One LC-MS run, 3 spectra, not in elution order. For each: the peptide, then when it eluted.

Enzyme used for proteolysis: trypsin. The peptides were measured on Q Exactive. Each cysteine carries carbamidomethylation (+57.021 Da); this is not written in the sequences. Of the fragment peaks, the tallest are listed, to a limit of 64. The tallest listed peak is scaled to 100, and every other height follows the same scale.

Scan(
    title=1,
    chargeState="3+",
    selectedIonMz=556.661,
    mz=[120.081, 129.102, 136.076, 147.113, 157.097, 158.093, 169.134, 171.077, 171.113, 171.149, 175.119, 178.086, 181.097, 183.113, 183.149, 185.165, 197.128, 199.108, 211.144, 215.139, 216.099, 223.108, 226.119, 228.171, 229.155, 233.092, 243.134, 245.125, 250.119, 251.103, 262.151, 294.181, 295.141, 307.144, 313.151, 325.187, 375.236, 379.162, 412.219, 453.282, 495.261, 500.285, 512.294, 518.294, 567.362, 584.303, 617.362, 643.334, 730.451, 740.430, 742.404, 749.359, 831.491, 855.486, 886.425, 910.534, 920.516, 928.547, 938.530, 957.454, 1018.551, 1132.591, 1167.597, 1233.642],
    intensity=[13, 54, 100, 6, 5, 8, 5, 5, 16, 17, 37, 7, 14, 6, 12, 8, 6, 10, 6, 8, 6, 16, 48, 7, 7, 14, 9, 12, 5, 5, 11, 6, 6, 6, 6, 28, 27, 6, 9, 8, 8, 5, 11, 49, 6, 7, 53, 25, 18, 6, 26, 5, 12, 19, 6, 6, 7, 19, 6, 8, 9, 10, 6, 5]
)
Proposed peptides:
1. KVPQVSTPTLVE[+14.0157]ISR, good, 90%
Explained peaks: {"158.093": "y1-17", "175.119": "y1", "211.144": "b2-17", "228.171": "b2", "245.125": "y2-17", "262.151": "y2", "325.187": "int(VPQ)", "375.236": "y3", "412.219": "int(PQVS)", "453.282": "b4", "500.285": "y4-18", "518.294": "y4", "617.362": "y5", "730.451": "y6", "740.430": "b7", "831.491": "y7", "910.534": "y8-18", "920.516": "b9-18", "928.547": "y8", "938.530": "b9"}
RT (min): 61.3

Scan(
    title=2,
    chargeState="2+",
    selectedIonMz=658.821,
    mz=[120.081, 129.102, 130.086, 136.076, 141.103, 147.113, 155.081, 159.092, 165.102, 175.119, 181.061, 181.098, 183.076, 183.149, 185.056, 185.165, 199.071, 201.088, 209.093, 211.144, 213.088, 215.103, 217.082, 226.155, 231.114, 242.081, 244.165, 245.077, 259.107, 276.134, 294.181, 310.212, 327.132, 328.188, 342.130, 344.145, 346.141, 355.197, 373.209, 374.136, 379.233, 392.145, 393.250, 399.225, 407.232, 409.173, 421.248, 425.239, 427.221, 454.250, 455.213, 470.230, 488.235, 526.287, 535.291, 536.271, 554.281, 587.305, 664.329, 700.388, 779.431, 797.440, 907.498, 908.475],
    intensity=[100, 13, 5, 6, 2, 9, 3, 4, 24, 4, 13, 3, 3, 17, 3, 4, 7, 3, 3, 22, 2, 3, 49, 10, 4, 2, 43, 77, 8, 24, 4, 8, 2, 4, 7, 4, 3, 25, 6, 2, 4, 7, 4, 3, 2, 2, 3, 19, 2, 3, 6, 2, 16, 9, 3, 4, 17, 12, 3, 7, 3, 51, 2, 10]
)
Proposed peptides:
1. DEFQPLVDEPK, firm, 99%
Explained peaks: {"120.081": "immonium F", "129.102": "y1-18", "130.086": "y1-17", "147.113": "y1", "183.149": "int(PL-28)", "211.144": "int(PL)", "215.103": "int(VD)", "217.082": "a2", "226.155": "y2-18", "244.165": "y2", "245.077": "b2", "276.134": "int(FQ)", "310.212": "int(PLV)", "328.188": "int(LVD)", "342.130": "int(DEP)", "344.145": "int(VDE)", "355.197": "y3-18", "373.209": "y3", "374.136": "b3-18", "392.145": "b3", "399.225": "y7^2", "425.239": "int(PLVD)", "454.250": "y8-18^2", "470.230": "y4-18", "488.235": "y4", "554.281": "int(PLVDE)", "587.305": "y5", "700.388": "y6", "779.431": "y7-18", "797.440": "y7", "908.475": "y8-17"}
RT (min): 59.6

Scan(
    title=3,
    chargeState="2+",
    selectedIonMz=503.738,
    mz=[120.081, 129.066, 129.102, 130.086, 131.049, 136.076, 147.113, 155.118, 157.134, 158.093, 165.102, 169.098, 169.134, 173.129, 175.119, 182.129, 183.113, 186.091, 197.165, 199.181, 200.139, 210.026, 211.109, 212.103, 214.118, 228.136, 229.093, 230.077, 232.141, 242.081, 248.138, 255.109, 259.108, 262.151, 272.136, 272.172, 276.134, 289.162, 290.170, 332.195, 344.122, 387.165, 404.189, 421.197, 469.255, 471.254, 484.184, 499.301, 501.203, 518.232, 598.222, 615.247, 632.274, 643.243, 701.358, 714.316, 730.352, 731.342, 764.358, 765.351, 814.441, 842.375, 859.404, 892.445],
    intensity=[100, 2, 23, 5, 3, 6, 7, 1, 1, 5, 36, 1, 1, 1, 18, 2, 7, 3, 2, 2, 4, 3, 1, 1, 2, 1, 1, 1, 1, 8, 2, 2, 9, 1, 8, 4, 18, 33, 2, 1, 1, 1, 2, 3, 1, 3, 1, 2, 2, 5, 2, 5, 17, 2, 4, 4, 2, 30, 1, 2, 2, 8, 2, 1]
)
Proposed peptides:
1. FQVNNN[+0.9840]NR, firm, 98%
Explained peaks: {"120.081": "immonium F", "158.093": "y1-17", "175.119": "y1", "200.139": "int(QV-28)", "214.118": "int(VN)", "228.136": "int(QV)", "229.093": "int(NN)", "230.077": "int(NN[+0.9840])", "248.138": "a2", "259.108": "b2-17", "272.136": "y2-17", "276.134": "b2", "289.162": "y2", "344.122": "int(NNN[+0.9840])", "387.165": "y3-17", "404.189": "y3", "501.203": "y4-17", "518.232": "y4", "615.247": "y5-17", "632.274": "y5", "714.316": "y6-17", "731.342": "y6", "842.375": "y7-17", "859.404": "y7"}
RT (min): 24.5